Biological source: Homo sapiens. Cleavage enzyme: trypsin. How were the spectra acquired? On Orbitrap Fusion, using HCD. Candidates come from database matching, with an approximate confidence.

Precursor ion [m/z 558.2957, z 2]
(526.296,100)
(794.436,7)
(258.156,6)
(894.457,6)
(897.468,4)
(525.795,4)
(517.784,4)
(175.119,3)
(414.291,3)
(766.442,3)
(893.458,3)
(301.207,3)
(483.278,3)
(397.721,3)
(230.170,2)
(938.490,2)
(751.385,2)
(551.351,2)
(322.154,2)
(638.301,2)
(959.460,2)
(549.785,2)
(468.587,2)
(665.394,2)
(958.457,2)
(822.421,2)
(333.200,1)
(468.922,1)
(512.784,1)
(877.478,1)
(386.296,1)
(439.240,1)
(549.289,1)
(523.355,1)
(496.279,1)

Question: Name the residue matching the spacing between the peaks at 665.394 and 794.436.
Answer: The gap amounts to 129.042; the matching residue is glutamate (E) at residue mass 129.043.

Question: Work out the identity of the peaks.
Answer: 175.119 (y1), 322.154 (y2), 301.207 (b1), 414.291 (b2), 551.351 (b3), 665.394 (b4), 333.200 (b4^2), 794.436 (b5), 397.721 (b5^2), 258.156 (y2-CH4SO), 638.301 (y5-CH4SO), 751.385 (y6-CH4SO), 877.478 (b6-CH4SO), 386.296 (a2), 523.355 (a3), 766.442 (a5), 526.296 (precursor-CH4SO^2), 549.289 (precursor-H2O^2), 549.785 (precursor-NH3^2), 230.170 (whole tag)

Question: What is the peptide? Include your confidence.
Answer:
#1 (tmt)-AIHNEM(ox)R (almost certain)

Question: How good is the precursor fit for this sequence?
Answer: With a calculated m/z of 558.2951, the error comes to +1.1 ppm.

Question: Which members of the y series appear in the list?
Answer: y1 and y2.